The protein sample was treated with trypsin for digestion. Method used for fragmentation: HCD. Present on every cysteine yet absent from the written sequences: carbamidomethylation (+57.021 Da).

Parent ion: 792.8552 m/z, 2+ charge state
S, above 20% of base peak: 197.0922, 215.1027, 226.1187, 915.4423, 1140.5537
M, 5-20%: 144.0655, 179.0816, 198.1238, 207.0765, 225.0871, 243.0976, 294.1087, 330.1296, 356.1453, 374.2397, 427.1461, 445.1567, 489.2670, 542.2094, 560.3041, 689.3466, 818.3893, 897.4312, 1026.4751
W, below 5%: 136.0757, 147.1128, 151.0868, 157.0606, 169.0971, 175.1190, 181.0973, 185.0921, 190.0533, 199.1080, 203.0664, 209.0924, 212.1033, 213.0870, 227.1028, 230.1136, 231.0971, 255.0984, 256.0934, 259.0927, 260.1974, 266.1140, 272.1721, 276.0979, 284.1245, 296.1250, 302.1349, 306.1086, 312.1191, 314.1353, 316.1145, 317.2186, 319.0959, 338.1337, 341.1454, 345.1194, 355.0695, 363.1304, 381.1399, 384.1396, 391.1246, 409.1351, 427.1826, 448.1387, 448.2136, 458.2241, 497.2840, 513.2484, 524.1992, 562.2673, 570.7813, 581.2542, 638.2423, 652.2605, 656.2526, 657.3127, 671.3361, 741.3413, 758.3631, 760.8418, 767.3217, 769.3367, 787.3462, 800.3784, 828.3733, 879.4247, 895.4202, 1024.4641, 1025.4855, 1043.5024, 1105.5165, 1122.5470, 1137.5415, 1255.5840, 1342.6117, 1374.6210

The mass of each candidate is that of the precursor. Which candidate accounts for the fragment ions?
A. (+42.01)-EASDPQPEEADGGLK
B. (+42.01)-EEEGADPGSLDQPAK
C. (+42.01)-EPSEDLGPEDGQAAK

A, namely (+42.01)-EASDPQPEEADGGLK.

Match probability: 0.99
Peaks accounted for:
- 147.1128: y_1
- 260.1974: y_2
- 317.2186: y_3
- 374.2397: y_4
- 489.2670: y_5
- 560.3041: y_6
- 689.3466: y_7
- 818.3893: y_8
- 915.4423: y_9
- 458.2241: y_9^2
- 1043.5024: y_10
- 1140.5537: y_11
- 570.7813: y_11^2
- 1255.5840: y_12
- 1342.6117: y_13
- 243.0976: b_2
- 330.1296: b_3
- 445.1567: b_4
- 542.2094: b_5
- 767.3217: b_7
- 671.3361: y_7-H2O
- 800.3784: y_8-H2O
- 897.4312: y_9-H2O
- 1025.4855: y_10-H2O
- 1026.4751: y_10-NH3
- 513.2484: y_10-H2O^2
- 1122.5470: y_11-H2O
- 562.2673: y_11-NH3^2
- 225.0871: b_2-H2O
- 312.1191: b_3-H2O
- 427.1461: b_4-H2O
- 524.1992: b_5-H2O
- 652.2605: b_6-H2O
- 144.0655: a_1
- 215.1027: a_2
- 302.1349: a_3
- 185.0921: internal DP-CO
- 198.1238: internal PQ-CO
- 199.1080: internal PE-CO
- 203.0664: internal SD
- 209.0924: internal PE-H2O
- 213.0870: internal DP
- 226.1187: internal PQ
- 227.1028: internal PE
- 231.0971: internal EE-CO
- 259.0927: internal EE
- 316.1145: internal EAD
- 338.1337: internal PEE-H2O
- 341.1454: internal DPQ
- 356.1453: internal PEE
- 427.1826: internal PEEA
- 581.2542: internal PQPEE